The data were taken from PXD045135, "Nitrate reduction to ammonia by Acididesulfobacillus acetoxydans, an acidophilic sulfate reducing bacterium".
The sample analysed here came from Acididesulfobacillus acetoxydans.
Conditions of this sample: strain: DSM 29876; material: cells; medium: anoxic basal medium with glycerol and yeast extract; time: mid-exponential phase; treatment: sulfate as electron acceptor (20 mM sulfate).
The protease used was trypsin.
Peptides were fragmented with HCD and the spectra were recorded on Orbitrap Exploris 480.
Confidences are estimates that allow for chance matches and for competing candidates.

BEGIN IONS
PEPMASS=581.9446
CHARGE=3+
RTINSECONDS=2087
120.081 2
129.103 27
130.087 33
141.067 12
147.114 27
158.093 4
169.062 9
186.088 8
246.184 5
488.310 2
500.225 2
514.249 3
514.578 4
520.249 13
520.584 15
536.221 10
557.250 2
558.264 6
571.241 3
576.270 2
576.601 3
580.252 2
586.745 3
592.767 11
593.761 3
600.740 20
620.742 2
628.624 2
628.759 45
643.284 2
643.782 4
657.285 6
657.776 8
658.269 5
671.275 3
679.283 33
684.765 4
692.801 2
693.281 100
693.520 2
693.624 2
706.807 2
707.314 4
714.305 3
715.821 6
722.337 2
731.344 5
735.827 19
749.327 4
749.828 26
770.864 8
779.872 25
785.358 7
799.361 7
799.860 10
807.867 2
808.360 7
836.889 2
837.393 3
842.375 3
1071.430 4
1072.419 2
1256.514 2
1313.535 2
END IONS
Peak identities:
ion	m/z
immonium F	120.081
y1-18	129.103
y1-17	130.087
y1	147.114
a2	158.093
b2-17	169.062
b2	186.088
y2	246.184
y4	488.310
y12^3	520.249
y12^3+i	520.584
y13^3	558.264
precursor-17^3	576.270
precursor-17^3+i	576.601
y11-18^2	722.337
y11^2	731.344
y12-18^2	770.864
y12^2	779.872
y13^2	836.889
y13^2+i	837.393
b10	1256.514
Best hit: ANPYVFWPQDEIVK plus a calcium ion in place of two protons (+37.947 Da), site not determined [uncertain]